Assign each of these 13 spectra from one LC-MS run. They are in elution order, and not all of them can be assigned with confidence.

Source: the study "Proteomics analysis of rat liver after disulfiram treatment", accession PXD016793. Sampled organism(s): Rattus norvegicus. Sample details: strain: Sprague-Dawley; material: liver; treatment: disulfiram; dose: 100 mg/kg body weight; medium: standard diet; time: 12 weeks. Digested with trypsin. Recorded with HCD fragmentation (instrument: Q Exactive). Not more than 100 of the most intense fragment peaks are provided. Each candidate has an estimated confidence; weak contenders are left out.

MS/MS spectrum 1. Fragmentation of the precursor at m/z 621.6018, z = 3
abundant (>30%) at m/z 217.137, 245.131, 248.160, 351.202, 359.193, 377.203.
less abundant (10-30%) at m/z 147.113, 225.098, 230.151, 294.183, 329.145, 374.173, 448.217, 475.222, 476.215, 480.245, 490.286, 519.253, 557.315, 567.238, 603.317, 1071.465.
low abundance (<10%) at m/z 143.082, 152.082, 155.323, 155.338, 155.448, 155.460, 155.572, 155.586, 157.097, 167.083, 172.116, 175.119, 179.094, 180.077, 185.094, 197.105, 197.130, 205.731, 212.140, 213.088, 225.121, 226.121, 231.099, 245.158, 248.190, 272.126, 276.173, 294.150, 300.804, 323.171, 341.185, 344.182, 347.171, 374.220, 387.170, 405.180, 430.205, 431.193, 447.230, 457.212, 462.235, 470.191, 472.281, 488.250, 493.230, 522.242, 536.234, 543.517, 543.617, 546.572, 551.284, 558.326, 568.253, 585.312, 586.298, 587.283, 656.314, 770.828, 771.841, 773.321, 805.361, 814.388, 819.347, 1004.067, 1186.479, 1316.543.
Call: HSPPQEDPC[+57.0215]SAHGSAER with an M+1 precursor
P(correct): 0.90
Peak identities: 225.098 -> b2+, 1071.465 -> y10+, 519.253 -> y5+, 175.119 -> y1+, 819.347 -> y15++, 197.105 -> a2+, 462.235 -> y4+, 656.314 -> y6+, 387.170 -> b7-H2O++, 536.234 -> y10++, 814.388 -> y8+, 1186.479 -> y11+, 546.572 -> y15+++, 773.321 -> b7-H2O+, 770.828 -> y14++

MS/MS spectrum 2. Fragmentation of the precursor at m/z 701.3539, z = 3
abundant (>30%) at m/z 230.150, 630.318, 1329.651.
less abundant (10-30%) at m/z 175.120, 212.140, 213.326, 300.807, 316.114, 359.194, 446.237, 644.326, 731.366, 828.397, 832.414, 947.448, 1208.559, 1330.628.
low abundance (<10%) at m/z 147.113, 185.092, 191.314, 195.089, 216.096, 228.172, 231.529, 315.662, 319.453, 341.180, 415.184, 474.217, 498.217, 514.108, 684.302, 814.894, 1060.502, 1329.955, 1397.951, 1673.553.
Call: TKEDAVKPGDLDTTPSPSSR with an M+1 precursor
P(correct): 0.99
Peak identities: 630.318 -> y6+, 230.150 -> b2+, 1329.651 -> y13+, 832.414 -> y8+, 446.237 -> y4+, 359.194 -> b3+, 644.326 -> b6+, 316.114 -> int EDA, 731.366 -> y7+, 175.120 -> y1+, 947.448 -> y9+, 828.397 -> b16++, 212.140 -> b2-H2O+, 498.217 -> int PGDLD, 415.184 -> int EDAV, 185.092 -> int PS, 474.217 -> b4+, 341.180 -> b3-H2O+, 228.172 -> int VK, 315.662 -> y6++

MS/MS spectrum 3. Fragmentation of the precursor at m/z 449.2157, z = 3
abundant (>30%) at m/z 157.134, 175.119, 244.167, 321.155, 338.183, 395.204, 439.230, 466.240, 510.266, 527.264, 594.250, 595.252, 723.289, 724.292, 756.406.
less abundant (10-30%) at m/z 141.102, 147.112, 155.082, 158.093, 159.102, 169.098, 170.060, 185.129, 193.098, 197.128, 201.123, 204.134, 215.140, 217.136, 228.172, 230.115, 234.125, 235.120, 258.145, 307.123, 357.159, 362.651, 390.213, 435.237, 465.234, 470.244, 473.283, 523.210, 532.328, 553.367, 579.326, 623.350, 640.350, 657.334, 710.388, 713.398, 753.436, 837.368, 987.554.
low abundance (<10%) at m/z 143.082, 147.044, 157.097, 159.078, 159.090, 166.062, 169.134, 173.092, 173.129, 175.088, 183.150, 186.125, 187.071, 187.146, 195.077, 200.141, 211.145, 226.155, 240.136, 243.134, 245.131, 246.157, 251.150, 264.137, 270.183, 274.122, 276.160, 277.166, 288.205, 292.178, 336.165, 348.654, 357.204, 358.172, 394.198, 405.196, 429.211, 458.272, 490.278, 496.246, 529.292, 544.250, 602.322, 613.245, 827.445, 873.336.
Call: VKLEAEIATYR + an iron(III) ion in place of three protons (+52.911 Da) (site open)
P(correct): 0.90
Peak identities: 175.119 -> y1+, 510.266 -> y4+, 439.230 -> y3+, 338.183 -> y2+, 321.155 -> y2-NH3+, 594.250 -> b5+, 723.289 -> b6+, 158.093 -> y1-NH3+, 623.350 -> y5+, 523.210 -> b4+, 228.172 -> b2+, 211.145 -> b2-NH3+

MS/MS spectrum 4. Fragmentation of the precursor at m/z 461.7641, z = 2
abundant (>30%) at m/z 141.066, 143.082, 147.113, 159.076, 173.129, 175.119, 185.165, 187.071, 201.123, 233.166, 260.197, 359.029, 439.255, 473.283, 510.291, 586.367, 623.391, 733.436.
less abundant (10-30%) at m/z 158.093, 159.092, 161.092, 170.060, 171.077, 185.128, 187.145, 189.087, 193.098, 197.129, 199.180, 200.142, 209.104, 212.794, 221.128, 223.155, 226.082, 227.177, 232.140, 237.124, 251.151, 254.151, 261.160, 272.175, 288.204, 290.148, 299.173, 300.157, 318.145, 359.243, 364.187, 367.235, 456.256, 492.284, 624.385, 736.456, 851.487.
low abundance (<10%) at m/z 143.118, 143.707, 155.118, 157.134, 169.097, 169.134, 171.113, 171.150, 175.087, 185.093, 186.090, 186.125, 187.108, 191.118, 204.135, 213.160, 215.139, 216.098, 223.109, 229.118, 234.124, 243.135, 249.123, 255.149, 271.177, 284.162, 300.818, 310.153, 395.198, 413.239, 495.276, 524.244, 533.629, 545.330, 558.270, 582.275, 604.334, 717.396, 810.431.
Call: STFINALR with an M+1 precursor
P(correct): 0.99
Peak identities: 473.283 -> y4+, 586.367 -> y5+, 733.436 -> y6+, 175.119 -> y1+, 161.092 -> a2+, 158.093 -> y1-NH3+, 171.077 -> b2-H2O+, 189.087 -> b2+, 318.145 -> b3-H2O+, 299.173 -> int INA, 288.204 -> y2+, 456.256 -> y4-NH3+, 359.243 -> y3+, 271.177 -> y2-NH3+

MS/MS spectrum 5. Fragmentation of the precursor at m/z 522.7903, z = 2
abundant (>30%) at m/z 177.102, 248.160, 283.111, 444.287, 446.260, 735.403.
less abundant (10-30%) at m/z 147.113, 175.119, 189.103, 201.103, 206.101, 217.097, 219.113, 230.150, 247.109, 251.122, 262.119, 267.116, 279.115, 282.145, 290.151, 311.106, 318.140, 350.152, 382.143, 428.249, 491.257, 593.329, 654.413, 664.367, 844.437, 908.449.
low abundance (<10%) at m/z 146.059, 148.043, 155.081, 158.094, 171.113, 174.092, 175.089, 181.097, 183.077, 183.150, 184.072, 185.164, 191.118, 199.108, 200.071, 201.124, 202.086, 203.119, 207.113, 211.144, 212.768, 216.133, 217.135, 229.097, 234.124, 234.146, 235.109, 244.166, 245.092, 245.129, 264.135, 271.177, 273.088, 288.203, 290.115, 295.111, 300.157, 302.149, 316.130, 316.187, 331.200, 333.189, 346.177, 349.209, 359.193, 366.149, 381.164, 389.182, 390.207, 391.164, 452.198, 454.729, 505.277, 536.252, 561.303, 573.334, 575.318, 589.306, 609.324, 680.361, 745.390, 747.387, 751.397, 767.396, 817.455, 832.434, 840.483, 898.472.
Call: [+57.0215]-FGEPIPISK
P(correct): 0.35
Other contenders: something unlisted (0.65)
Peak identities: 177.102 -> a1+, 444.287 -> y4+, 147.113 -> y1+, 262.119 -> b2+, 654.413 -> y6+, 234.146 -> y2+, 898.472 -> b8+, 840.483 -> y8+, 391.164 -> b3+, 216.133 -> y2-H2O+, 234.124 -> a2+

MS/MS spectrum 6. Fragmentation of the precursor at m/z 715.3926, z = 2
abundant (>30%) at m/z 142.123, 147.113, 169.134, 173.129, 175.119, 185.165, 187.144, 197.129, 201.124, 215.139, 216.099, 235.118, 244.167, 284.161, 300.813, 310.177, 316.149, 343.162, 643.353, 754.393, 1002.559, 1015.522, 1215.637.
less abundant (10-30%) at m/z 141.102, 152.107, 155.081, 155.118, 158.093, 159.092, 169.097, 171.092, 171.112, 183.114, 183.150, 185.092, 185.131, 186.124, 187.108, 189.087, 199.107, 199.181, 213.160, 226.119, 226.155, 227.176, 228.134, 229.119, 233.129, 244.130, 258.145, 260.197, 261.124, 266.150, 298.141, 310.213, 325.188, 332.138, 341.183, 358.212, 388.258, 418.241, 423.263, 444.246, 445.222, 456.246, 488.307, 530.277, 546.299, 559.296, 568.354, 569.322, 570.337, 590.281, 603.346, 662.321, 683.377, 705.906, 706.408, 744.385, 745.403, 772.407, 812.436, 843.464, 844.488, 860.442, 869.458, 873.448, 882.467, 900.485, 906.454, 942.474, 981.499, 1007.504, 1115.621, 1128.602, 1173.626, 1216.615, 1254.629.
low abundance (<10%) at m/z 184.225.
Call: LTSIDKW[+15.9949]FLYK
P(correct): 0.85
Other contenders: something unlisted (0.15)
Peak identities: 147.113 -> y1+, 187.144 -> a2+, 197.129 -> b2-H2O+, 310.177 -> y2+, 215.139 -> b2+, 284.161 -> b3-H2O+, 1215.637 -> y9+, 1015.522 -> y7+, 316.149 -> int SID, 1128.602 -> y8+, 900.485 -> y6+, 298.141 -> int SID-H2O, 1007.504 -> b8+, 570.337 -> y4+, 159.092 -> Imm-W, 423.263 -> y3+, 444.246 -> int SIDK, 530.277 -> b5+, 860.442 -> b7+, 772.407 -> y5+

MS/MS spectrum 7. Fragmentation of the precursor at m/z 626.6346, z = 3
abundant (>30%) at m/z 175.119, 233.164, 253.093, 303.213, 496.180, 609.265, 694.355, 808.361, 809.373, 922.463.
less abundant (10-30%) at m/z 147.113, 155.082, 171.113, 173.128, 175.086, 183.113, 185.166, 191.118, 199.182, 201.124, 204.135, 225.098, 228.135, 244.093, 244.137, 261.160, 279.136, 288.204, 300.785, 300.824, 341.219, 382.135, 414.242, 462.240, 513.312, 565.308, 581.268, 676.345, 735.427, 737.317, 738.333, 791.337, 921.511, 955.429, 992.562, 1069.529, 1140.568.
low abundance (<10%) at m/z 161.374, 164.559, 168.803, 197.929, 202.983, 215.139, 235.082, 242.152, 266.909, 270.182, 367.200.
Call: DHENIQAFLDEFDKR with an M+1 precursor
P(correct): 0.99
Peak identities: 809.373 -> y6+, 303.213 -> y2+, 808.361 -> b7+, 253.093 -> b2+, 922.463 -> y7+, 175.119 -> y1+, 609.265 -> b5+, 233.164 -> int FL-CO, 496.180 -> b4+, 694.355 -> y5+, 1069.529 -> y8+, 261.160 -> int FL, 737.317 -> b6+, 1140.568 -> y9+, 382.135 -> b3+, 955.429 -> b8+, 225.098 -> a2+, 565.308 -> y4+, 228.135 -> int NI, 791.337 -> b7-NH3+, 244.093 -> int EN, 581.268 -> a5+, 676.345 -> y5-H2O+, 242.152 -> int IQ, 235.082 -> b2-H2O+

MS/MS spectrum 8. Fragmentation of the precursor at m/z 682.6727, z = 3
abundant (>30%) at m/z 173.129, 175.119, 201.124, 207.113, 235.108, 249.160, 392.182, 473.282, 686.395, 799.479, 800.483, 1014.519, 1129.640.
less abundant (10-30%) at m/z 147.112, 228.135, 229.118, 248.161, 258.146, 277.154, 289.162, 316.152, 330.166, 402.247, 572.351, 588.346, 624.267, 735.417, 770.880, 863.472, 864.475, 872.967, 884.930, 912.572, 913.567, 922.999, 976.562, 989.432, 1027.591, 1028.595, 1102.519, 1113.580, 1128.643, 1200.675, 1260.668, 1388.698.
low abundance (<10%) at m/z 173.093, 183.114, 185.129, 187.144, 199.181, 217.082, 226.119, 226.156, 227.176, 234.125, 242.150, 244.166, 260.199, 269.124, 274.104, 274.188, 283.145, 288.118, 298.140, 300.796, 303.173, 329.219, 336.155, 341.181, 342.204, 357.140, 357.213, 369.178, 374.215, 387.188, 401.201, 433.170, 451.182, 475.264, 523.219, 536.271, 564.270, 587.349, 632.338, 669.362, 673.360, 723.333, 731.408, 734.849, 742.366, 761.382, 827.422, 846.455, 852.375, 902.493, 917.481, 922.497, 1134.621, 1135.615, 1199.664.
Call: YIDIGPNGLLHEVTC[+57.0215]DTK with an M+1 precursor
P(correct): 0.99
Peak identities: 249.160 -> a2+, 392.182 -> b3+, 248.161 -> y2+, 277.154 -> b2+, 770.880 -> y14++, 989.432 -> y8+, 147.112 -> y1+, 1102.519 -> y9+, 884.930 -> y16++, 624.267 -> y5+, 852.375 -> y7+, 827.422 -> y15++, 742.366 -> y13++, 723.333 -> y6+, 523.219 -> y4+, 173.093 -> y3-H2O++

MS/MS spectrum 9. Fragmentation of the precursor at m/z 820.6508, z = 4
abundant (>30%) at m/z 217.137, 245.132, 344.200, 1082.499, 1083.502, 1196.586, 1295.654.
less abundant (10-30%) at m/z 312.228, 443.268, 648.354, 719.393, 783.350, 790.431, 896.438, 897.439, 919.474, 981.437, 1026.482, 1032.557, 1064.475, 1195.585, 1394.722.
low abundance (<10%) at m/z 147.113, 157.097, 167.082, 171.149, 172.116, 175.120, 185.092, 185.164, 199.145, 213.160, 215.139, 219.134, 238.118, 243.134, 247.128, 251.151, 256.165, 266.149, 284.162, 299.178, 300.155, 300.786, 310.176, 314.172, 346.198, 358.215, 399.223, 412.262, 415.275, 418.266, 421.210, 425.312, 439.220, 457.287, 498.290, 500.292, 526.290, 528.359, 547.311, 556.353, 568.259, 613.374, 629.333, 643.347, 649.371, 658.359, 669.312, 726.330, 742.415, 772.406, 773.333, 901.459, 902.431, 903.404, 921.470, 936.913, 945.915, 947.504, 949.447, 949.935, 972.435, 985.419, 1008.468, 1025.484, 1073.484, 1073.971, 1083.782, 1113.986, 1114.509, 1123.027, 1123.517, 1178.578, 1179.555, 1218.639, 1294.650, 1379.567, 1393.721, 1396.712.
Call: KIHSM[+15.9949]C[+57.0215]PDC[+57.0215]PHPVDLSAPSVLEAATESLAK with an M+3 precursor
P(correct): 0.95
Peak identities: 1195.585 -> y23-NH3++, 919.474 -> y9+, 790.431 -> y8+, 719.393 -> y7+, 981.437 -> b17++, 1064.475 -> b19-H2O++, 1032.557 -> y10+, 648.354 -> y6+, 972.435 -> b17-H2O++, 147.113 -> y1+, 418.266 -> y4+, 1073.484 -> b19++, 1114.509 -> b20-NH3++, 547.311 -> y5+, 936.913 -> b16-H2O++, 266.149 -> int PSV-H2O, 901.459 -> y9-H2O+, 945.915 -> b16++, 1379.567 -> b11+, 985.419 -> b8+, 658.359 -> y13++, 284.162 -> int PSV, 1179.555 -> b21++, 526.290 -> int PSVLE, 314.172 -> int LEA

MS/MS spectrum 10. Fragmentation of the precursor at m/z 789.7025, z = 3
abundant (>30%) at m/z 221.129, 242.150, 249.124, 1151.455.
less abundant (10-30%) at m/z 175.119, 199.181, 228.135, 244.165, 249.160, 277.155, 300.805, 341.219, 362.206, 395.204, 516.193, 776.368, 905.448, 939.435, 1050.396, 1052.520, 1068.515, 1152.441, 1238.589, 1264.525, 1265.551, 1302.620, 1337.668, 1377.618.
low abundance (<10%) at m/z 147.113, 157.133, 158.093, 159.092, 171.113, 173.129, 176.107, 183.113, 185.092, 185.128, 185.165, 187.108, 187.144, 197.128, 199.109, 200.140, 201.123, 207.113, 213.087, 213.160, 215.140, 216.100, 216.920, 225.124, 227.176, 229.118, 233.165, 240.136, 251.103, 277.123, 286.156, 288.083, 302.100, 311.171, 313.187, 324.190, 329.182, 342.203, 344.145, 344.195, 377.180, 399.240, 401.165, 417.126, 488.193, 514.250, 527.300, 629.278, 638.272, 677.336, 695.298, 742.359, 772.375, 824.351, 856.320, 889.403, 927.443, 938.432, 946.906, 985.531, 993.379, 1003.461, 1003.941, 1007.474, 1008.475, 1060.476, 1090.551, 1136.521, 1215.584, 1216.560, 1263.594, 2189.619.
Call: TFLLDGDEVIITGHC[+57.0215]Q[+0.9840]GDGYR
P(correct): 0.95
Peak identities: 221.129 -> a2+, 249.124 -> b2+, 1151.455 -> y10+, 362.206 -> b3+, 1264.525 -> y11+, 395.204 -> y3+, 1050.396 -> y9+, 175.119 -> y1+, 1377.618 -> y12+, 856.320 -> y7+, 417.126 -> int DGDE, 946.906 -> y17++, 401.165 -> int LDGD, 1003.461 -> y18++, 993.379 -> y8+, 342.203 -> int LLD, 889.403 -> y16++, 344.195 -> b3-H2O+, 344.145 -> int DEV, 158.093 -> y1-NH3+, 488.193 -> y8-H2O++, 302.100 -> int GDE, 288.083 -> int DGD

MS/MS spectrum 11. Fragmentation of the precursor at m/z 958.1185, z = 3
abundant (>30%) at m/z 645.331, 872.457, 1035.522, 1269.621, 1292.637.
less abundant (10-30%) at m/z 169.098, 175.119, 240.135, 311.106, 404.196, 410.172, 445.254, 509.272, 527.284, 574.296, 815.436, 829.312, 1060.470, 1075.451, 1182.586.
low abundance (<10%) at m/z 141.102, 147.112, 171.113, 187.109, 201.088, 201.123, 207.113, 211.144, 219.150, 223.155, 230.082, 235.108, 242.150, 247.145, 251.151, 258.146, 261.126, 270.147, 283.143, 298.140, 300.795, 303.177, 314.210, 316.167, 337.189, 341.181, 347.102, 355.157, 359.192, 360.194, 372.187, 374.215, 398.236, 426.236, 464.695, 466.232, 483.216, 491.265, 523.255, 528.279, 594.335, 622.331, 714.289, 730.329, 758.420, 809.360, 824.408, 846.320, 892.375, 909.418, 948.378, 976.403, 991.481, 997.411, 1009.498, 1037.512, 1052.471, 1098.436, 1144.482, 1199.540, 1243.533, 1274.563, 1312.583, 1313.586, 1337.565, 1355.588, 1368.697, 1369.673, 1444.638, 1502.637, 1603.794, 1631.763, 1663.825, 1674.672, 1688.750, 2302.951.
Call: EKTPAPAEGQC[+57.0215]ADFVSFYGGLAEAAQR with an M+2 precursor
P(correct): 0.99
Peak identities: 872.457 -> y9+, 1035.522 -> y10+, 1269.621 -> y12+, 645.331 -> y6+, 815.436 -> y8+, 1182.586 -> y11+, 574.296 -> y5+, 445.254 -> y4+, 175.119 -> y1+, 509.272 -> b5-H2O+, 240.135 -> b2-H2O+, 169.098 -> int PA, 404.196 -> b8-NH3++, 527.284 -> b5+, 758.420 -> y7+, 374.215 -> y3+, 1368.697 -> y13+, 347.102 -> int C[+57.0215]AD, 298.140 -> int PAE, 523.255 -> int PAPAEG, 235.108 -> int SF, 258.146 -> b2+, 824.408 -> b8+, 207.113 -> int SF-CO, 303.177 -> y2+, 1355.588 -> b13+, 242.150 -> int GLA, 270.147 -> int TPA, 1502.637 -> b14+, 1199.540 -> y23-NH3++, 359.192 -> b3+, 1688.750 -> b16+, 466.232 -> int PAPAE, 341.181 -> b3-H2O+, 1009.498 -> b10+, 991.481 -> b10-H2O+, 247.145 -> int FV, 1337.565 -> b13-H2O+, 187.109 -> int VS, 909.418 -> b17-H2O++, 201.088 -> int AE, 337.189 -> int PAPA, 141.102 -> int PA-CO, 171.113 -> int GL, 219.150 -> int FV-CO

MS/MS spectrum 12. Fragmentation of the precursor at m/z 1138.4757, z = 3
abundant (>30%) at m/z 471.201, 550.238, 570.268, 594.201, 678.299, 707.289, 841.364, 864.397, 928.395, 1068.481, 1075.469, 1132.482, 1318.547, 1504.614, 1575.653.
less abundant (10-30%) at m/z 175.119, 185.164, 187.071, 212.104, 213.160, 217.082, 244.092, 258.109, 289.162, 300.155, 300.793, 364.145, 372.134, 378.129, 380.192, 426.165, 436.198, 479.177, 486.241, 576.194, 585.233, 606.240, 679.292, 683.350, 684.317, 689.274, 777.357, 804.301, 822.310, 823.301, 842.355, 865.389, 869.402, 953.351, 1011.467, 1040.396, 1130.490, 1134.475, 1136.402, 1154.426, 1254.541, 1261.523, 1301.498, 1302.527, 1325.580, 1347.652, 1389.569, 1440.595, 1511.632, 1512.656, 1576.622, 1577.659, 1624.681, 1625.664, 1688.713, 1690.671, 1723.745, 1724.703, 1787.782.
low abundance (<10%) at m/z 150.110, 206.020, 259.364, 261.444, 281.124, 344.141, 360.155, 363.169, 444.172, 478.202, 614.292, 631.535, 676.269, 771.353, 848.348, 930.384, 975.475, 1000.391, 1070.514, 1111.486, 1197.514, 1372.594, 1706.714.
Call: SEFDDIDMSNPN[+0.9840]C[+57.0215]VVIADAGEGFSYQNM[+15.9949]NR with an M+1 precursor
P(correct): 0.75
Other contenders: SEFDDIDMSNPNC[+57.0215]VVIADAGEGFSYQNM[+15.9949]NR with an M+2 precursor (0.15); something unlisted (0.10)
The 1 Da shift has two readings: isotope or deamidation.
Peak identities under the best match: 1132.482 -> y9+, 928.395 -> y7+, 1318.547 -> y11+, 550.238 -> y4+, 678.299 -> y5+, 841.364 -> y6+, 1575.653 -> y14+, 1504.614 -> y13+, 1075.469 -> y8+, 707.289 -> b6+, 864.397 -> y7-CH4SO+, 1068.481 -> y9-CH4SO+, 594.201 -> b5+, 217.082 -> b2+, 378.129 -> int FDD, 1389.569 -> y12+, 1688.713 -> y15+, 1254.541 -> y11-CH4SO+, 175.119 -> y1+, 822.310 -> b7+, 679.292 -> a6+, 1154.426 -> b10+, 576.194 -> b5-H2O+, 289.162 -> y2+, 1787.782 -> y16+, 436.198 -> y3+, 300.155 -> int IAD, 1261.523 -> y10+, 1136.402 -> b10-H2O+, 258.109 -> int ADA, 244.092 -> int DAG, 1040.396 -> b9+, 1325.580 -> y12-CH4SO+, 187.071 -> int AD, 953.351 -> b8+, 689.274 -> b6-H2O+, 486.241 -> y4-CH4SO+, 213.160 -> int VI, 1011.467 -> y8-CH4SO+, 185.164 -> int VI-CO, 364.145 -> b3+, 479.177 -> b4+, 212.104 -> int NP, 804.301 -> b7-H2O+, 1301.498 -> y11-NH3+, 1724.703 -> b15+, 1706.714 -> precursor++, 360.155 -> int IDM

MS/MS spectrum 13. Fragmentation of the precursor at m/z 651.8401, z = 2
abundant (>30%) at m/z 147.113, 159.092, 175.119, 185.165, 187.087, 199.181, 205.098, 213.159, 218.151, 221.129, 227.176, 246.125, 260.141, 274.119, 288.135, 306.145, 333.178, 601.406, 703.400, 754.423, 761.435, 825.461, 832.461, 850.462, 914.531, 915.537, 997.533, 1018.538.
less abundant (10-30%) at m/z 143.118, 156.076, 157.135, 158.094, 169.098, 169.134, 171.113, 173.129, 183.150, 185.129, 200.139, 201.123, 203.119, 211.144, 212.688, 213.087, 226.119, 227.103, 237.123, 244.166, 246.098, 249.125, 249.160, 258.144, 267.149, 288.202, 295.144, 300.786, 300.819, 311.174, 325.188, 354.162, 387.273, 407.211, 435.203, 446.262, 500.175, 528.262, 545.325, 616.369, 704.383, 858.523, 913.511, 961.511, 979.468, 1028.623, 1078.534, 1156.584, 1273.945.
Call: FGTFFSAVIDAK
P(correct): 0.99
Peak identities: 850.462 -> y8+, 703.400 -> y7+, 147.113 -> y1+, 288.135 -> b3-H2O+, 218.151 -> y2+, 306.145 -> b3+, 997.533 -> y9+, 205.098 -> b2+, 333.178 -> y3+, 832.461 -> y8-H2O+, 187.087 -> b2-H2O+, 200.139 -> y2-H2O+, 201.123 -> y2-NH3+, 435.203 -> b4-H2O+, 446.262 -> y4+, 616.369 -> y6+, 258.144 -> int SAV, 1156.584 -> b11+, 545.325 -> y5+